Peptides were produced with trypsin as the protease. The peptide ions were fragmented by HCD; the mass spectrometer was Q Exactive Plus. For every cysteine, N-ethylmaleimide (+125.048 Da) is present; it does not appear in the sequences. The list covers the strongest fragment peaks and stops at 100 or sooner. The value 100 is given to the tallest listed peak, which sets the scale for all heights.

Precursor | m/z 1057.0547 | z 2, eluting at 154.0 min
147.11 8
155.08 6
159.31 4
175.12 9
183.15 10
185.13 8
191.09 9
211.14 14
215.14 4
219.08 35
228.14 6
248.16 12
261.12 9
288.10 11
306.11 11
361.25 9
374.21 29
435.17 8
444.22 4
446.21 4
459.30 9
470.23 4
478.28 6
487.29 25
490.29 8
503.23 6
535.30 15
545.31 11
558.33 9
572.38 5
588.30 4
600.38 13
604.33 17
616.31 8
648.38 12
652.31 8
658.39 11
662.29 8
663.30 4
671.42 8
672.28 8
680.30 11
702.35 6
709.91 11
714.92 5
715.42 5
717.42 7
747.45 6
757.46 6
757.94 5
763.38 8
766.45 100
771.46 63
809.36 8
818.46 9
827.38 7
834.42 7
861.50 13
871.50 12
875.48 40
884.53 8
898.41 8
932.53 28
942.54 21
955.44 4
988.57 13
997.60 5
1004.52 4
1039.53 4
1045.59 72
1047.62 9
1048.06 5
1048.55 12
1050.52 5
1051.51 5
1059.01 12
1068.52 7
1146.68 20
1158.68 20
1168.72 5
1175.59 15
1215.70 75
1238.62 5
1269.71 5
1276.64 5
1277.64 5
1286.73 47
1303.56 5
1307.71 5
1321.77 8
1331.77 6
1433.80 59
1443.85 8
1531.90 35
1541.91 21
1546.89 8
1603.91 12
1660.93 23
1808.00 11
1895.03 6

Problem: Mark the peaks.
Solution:
  147.11 y1+ +K
  248.16 y2+ +T
  361.25 y3+ +L
  490.29 y4+ +E
  604.33 y5+ +N
  717.42 y6+ +L
  818.46 y7+ +T
  875.48 y8+ +G
  988.57 y9+ +L
  1045.59 y10+ +G
  1158.68 y11+ +L
  1215.70 y12+ +G
  1286.73 y13+ +A
  1433.80 y14+ +F
  1546.89 y15+ +L
  1603.91 y16+ +G
  1660.93 y17+ +G
  1808.00 y18+ +F
  1895.03 y19+ +S
  219.08 b2+ +M(ox)A
  306.11 b3+ +S
  680.30 b7+
  827.38 b8+ +F
  898.41 b9+ +A
  955.44 b10+ +G
  1068.52 b11+ +L
  1238.62 b13+ +GL
  1269.71 y13-NH3+
  155.08 b2-CH4SO+
  288.10 b3-H2O+
  435.17 b4-H2O+
  446.21 b5-CH4SO+
  503.23 b6-CH4SO+
  616.31 b7-CH4SO+
  763.38 b8-CH4SO+
  809.36 b8-H2O+
  834.42 b9-CH4SO+
  1004.52 b11-CH4SO+
  1050.52 b11-H2O+
  1277.64 b14-H2O+
  191.09 a2+
  652.31 a7+
  1048.06 precursor-H2O++
  1048.55 precursor-NH3++
  215.14 internal TL
  228.14 internal LN
  1051.51 b11-H2O+ 13C

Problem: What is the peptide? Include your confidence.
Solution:
- M(ox)ASFGGLFAGLGLGTLNELTK [99%]

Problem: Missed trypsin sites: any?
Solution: No site was missed.

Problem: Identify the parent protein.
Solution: Coenzyme Q8 (Coq8, Q9VYI6), residues 237 to 257.

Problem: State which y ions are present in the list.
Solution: y1, y2, y3, y4, y5, y6, y7, y8, y9, y10, y11, y12, y13, y14, y15, y16, y17, y18 and y19.